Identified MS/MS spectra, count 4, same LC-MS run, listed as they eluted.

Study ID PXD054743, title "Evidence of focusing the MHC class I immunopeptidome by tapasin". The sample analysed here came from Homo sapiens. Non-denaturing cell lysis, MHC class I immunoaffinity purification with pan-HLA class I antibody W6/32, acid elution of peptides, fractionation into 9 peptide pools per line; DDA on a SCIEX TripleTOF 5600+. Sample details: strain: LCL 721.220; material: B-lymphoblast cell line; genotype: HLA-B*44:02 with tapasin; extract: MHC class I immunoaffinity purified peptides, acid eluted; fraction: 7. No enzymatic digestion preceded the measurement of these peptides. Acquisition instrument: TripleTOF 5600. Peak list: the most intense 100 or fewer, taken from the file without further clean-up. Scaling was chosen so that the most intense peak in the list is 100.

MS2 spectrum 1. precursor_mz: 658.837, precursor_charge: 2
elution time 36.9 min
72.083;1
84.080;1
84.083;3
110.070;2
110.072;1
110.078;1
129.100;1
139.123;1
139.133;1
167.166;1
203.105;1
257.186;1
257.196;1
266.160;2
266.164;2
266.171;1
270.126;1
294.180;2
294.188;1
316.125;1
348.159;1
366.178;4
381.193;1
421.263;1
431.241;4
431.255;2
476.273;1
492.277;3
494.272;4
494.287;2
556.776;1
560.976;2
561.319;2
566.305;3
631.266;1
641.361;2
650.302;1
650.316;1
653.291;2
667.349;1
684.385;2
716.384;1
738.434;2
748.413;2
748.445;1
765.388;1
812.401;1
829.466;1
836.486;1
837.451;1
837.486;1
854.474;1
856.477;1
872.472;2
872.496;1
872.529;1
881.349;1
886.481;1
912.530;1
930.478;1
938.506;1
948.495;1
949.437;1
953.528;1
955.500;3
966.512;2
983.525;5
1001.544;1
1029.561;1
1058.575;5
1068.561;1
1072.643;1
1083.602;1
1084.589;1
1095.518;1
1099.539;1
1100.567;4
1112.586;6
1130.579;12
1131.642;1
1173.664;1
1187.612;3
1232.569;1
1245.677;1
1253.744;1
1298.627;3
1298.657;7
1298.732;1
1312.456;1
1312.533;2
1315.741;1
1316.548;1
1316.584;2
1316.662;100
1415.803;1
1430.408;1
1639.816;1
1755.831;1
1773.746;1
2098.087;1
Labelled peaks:
ion	m/z
immonium V	72.08
y2-H2O	316.13
parent-NH3^2	650.32
b5-NH3	667.35
b5	684.39
b7-H2O	836.49
b7-NH3	837.45
b7-H2O+i	837.49
b7	854.47
b8-NH3	966.51
b8	983.53
y8	1058.58
b9	1112.59
y9	1187.61
parent	1316.66
Best hit: EELRRVAEEW (confidence 90%)
Monoisotopic mass: 1315.6521 Da
Taxon: Homo sapiens

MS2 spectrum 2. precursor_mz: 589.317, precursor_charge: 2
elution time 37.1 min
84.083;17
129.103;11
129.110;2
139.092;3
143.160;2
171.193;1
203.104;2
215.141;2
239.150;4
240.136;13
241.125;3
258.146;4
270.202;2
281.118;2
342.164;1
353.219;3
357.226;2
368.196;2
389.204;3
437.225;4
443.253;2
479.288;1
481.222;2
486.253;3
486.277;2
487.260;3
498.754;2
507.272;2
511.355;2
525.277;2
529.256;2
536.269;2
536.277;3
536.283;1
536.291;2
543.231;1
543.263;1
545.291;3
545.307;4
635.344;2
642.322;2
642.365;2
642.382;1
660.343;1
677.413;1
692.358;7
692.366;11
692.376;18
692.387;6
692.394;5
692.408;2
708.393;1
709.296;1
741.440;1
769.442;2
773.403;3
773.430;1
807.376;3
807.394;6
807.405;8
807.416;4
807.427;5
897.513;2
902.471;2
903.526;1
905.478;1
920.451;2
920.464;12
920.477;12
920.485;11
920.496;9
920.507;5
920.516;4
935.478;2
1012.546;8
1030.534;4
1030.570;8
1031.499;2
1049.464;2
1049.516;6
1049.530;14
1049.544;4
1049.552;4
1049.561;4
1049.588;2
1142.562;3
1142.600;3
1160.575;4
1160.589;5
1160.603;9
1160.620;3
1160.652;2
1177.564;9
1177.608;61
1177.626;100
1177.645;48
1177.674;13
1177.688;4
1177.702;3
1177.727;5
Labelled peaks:
ion	m/z
b2-H2O	240.14
b2	258.15
y2	281.12
b3-H2O	353.22
b4	486.25
y9^2	525.28
y4	536.28
y5	635.34
y6	692.38
y7	807.41
b8	897.51
y8-H2O	902.47
y8	920.49
b9	1012.55
y9-H2O	1031.50
y9	1049.53
parent	1177.63
Best hit: KELDGVVRDF (confidence 99%)
Monoisotopic mass: 1176.6139 Da
Taxon: Homo sapiens

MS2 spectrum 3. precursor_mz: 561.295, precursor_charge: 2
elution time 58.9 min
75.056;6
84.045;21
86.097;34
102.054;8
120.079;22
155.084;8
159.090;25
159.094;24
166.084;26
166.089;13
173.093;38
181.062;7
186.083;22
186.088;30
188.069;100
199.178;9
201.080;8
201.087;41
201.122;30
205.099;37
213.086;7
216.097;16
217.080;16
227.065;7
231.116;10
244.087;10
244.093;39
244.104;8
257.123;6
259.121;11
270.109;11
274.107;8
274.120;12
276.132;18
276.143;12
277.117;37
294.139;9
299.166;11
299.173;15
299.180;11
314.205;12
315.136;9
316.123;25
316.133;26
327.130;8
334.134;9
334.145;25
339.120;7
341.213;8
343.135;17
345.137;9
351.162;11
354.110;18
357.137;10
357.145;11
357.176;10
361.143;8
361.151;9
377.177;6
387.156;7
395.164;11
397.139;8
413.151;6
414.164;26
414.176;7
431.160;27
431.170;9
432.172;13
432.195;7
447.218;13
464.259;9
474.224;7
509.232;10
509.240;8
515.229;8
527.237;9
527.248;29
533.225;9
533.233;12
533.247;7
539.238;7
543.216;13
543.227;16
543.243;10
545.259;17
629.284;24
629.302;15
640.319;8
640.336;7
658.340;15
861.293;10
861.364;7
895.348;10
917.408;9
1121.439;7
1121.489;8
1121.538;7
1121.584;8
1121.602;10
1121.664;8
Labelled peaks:
ion	m/z
immonium E-H2O	84.05
immonium L/I	86.10
immonium E	102.05
immonium F	120.08
y1	166.08
b2	217.08
y2-H2O	276.13
y2-NH3	277.12
y2	294.14
internal-LGQ	299.17
internal-SLI	314.21
b3-H2O	327.13
y3-NH3	334.15
b3	345.14
y3	351.16
b4-H2O	414.16
b4	432.17
y4-NH3	447.22
y4	464.26
b5-H2O	527.25
b5	545.26
b6-H2O	640.34
b6	658.34
Best hit: SEQSLILGQF (confidence 90%)
Monoisotopic mass: 1120.5764 Da
Taxon: Homo sapiens

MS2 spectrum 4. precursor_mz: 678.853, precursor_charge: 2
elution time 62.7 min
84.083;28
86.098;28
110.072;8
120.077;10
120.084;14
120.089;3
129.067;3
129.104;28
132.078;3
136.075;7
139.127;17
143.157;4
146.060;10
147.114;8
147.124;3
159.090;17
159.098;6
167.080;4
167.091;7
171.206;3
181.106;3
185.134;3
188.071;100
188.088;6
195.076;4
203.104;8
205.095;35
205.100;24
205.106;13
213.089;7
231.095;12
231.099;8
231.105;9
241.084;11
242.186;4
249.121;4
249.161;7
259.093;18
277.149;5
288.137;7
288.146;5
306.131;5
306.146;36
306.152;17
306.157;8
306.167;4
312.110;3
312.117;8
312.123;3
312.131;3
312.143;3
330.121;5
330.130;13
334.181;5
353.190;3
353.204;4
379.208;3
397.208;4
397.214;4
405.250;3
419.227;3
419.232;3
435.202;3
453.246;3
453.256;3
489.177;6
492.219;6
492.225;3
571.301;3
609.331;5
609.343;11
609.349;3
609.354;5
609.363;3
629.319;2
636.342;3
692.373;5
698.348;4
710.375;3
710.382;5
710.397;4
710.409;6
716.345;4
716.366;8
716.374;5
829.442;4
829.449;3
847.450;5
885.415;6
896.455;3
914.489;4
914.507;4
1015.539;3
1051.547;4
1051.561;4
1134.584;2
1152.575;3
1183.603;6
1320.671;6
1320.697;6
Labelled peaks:
ion	m/z
immonium L/I	86.10
immonium Y	136.08
immonium W	159.09
y1	205.10
a2	231.10
b2-H2O	241.08
b2	259.09
b5-H2O^2	277.15
y2-H2O	288.14
y2	306.15
b3-H2O	312.12
b3	330.13
internal-LKY	405.25
internal-IGFT	419.23
y3-H2O	435.20
y4-H2O	492.23
b5	571.30
b6-H2O	716.37
b7-H2O	829.44
b7	847.45
y7-H2O	896.46
y7	914.49
b9	1051.55
b10-H2O	1134.58
b10	1152.58
Best hit: EEALKYIGFTW (confidence 99%)
Monoisotopic mass: 1355.6762 Da
Taxon: Homo sapiens